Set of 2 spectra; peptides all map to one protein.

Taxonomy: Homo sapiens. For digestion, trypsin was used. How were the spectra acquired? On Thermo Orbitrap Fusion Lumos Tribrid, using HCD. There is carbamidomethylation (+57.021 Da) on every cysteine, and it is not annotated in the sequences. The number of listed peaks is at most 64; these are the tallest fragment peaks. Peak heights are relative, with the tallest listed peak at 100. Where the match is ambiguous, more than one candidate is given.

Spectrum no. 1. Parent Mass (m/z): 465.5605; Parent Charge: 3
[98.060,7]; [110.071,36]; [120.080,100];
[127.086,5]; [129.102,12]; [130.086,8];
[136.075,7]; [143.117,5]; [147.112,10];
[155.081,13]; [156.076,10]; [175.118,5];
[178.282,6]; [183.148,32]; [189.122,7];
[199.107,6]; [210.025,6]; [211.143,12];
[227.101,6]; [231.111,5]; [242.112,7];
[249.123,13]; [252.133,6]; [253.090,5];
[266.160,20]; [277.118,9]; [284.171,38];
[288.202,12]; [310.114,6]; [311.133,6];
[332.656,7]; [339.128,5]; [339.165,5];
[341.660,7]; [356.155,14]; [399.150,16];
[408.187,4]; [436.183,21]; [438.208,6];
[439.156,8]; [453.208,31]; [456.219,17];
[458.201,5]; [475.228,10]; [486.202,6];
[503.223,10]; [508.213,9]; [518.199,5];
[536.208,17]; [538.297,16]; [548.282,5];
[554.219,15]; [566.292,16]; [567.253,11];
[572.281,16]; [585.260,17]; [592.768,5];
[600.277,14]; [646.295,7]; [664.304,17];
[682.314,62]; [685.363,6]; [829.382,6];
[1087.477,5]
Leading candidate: LPPGSNFPEGDHK [0.99]
Identified fragments:
[98.060,7] none; [110.071,36] H immonium; [120.080,100] F immonium;
[127.086,5] int(PG-CO); [129.102,12] y1-H2O; [130.086,8] y1-NH3;
[136.075,7] none; [143.117,5] none; [147.112,10] y1;
[155.081,13] int(PG); [156.076,10] none; [175.118,5] none;
[178.282,6] none; [183.148,32] a2; [189.122,7] none;
[199.107,6] int(PE-CO); [210.025,6] none; [211.143,12] b2;
[227.101,6] int(PE); [231.111,5] none; [242.112,7] int(PGS);
[249.123,13] none; [252.133,6] int(PPG); [253.090,5] int(DH);
[266.160,20] y2-H2O; [277.118,9] none; [284.171,38] y2;
[288.202,12] none; [310.114,6] int(GDH); [311.133,6] none;
[332.656,7] y6-H2O^2+; [339.128,5] none; [339.165,5] int(PPGS);
[341.660,7] y6^2+; [356.155,14] int(PGSN); [399.150,16] int(PEGD);
[408.187,4] none; [436.183,21] none; [438.208,6] y4-H2O;
[439.156,8] int(EGDH); [453.208,31] int(PPGSN); [456.219,17] y4;
[458.201,5] none; [475.228,10] none; [486.202,6] none;
[503.223,10] int(PGSNF); [508.213,9] none; [518.199,5] none;
[536.208,17] int(PEGDH); [538.297,16] a6; [548.282,5] b6-H2O;
[554.219,15] none; [566.292,16] b6; [567.253,11] y5-H2O;
[572.281,16] none; [585.260,17] y5; [592.768,5] y11^2+;
[600.277,14] int(PPGSNF); [646.295,7] none; [664.304,17] y6-H2O;
[682.314,62] y6; [685.363,6] none; [829.382,6] y7;
[1087.477,5] y10

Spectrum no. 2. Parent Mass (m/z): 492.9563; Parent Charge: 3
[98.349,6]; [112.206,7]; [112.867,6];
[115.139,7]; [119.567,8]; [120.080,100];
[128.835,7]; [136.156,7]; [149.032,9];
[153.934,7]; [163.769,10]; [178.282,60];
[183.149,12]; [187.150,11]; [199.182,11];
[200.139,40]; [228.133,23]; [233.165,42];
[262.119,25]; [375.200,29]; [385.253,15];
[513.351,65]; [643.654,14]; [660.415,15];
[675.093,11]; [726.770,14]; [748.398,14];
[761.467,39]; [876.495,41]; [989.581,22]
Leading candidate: LFNLIDTFPLRK [0.99]
Identified fragments:
[98.349,6] none; [112.206,7] none; [112.867,6] none;
[115.139,7] none; [119.567,8] none; [120.080,100] F immonium;
[128.835,7] none; [136.156,7] none; [149.032,9] none;
[153.934,7] none; [163.769,10] none; [178.282,60] none;
[183.149,12] none; [187.150,11] none; [199.182,11] none;
[200.139,40] y3-NH3^2+; [228.133,23] int(NL); [233.165,42] a2;
[262.119,25] int(FN); [375.200,29] b3; [385.253,15] none;
[513.351,65] y4; [643.654,14] none; [660.415,15] y5;
[675.093,11] none; [726.770,14] none; [748.398,14] none;
[761.467,39] y6; [876.495,41] y7; [989.581,22] y8

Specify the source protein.
Sushi repeat-containing protein SRPX (SRPX, P78539).

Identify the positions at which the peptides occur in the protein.
LPPGSNFPEGDHK (224-236), LFNLIDTFPLRK (438-449).

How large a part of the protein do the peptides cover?
The coverage comes to 25 of 464 residues, or 5%.